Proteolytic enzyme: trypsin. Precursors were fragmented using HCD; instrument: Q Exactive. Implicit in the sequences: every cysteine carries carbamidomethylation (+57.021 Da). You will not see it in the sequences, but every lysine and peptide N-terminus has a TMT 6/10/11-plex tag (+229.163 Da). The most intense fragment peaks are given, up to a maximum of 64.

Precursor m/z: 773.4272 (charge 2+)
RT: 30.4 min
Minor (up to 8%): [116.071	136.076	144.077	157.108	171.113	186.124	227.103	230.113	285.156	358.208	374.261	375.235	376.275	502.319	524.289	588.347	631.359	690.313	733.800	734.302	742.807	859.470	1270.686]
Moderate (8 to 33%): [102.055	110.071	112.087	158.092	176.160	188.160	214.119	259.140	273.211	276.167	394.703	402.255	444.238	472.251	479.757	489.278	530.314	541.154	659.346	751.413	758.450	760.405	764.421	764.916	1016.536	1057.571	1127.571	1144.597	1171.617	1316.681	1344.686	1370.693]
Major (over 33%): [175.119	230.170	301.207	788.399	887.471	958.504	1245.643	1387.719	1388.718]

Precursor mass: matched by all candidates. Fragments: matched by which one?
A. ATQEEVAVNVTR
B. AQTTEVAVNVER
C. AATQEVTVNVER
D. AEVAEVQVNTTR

A, ATQEEVAVNVTR. Matched b and y ion counts: 18 for A, 8 for B, 3 for C and 5 for D.

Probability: 0.99
Fragment ions:
imm. E 102.055
imm. R-17 112.087
y1-18 157.108
y1-17 158.092
int(VA) 171.113
y1 175.119
int(VN-28) 186.124
int(VN) 214.119
int(TQ) 230.113
cleaved tag 230.170
y2-17 259.140
a1 273.211
y2 276.167
int(AVN) 285.156
b1 301.207
y3-17 358.208
a2 374.261
y3 375.235
b2 402.255
y4-17 472.251
y4 489.278
a3 502.319
b3 530.314
y5 588.347
y7 758.450
a5 760.405
precursor-18^2 764.421
precursor-17^2 764.916
b5 788.399
a6 859.470
b6 887.471
b7 958.504
y9 1016.536
b8 1057.571
y10-17 1127.571
y10 1144.597
b9 1171.617
y11 1245.643
b10 1270.686